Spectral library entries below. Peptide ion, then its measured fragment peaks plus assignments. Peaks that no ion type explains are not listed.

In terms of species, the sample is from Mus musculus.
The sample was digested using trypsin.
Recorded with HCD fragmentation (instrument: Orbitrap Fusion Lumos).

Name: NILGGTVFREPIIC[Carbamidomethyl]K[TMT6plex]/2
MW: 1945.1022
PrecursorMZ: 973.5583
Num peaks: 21
200.14 49 a2
228.13 25 b2
230.17 100 cleaved tag
376.28 26 y1
536.31 36 y2
649.39 21 y3
859.53 52 y5
859.99 13 y13²⁺
958.55 13 b9
964.55 9 prec-H2O²⁺
965.04 15 prec-NH3²⁺
988.57 17 y6
1059.60 27 a10
1087.59 18 b10
1127.64 10 y7-NH3
1274.71 15 y8-NH3
1291.74 8 y8
1382.82 17 a13
1410.81 9 b13
1605.90 25 y12
1718.98 17 y13
Probability correct: 99%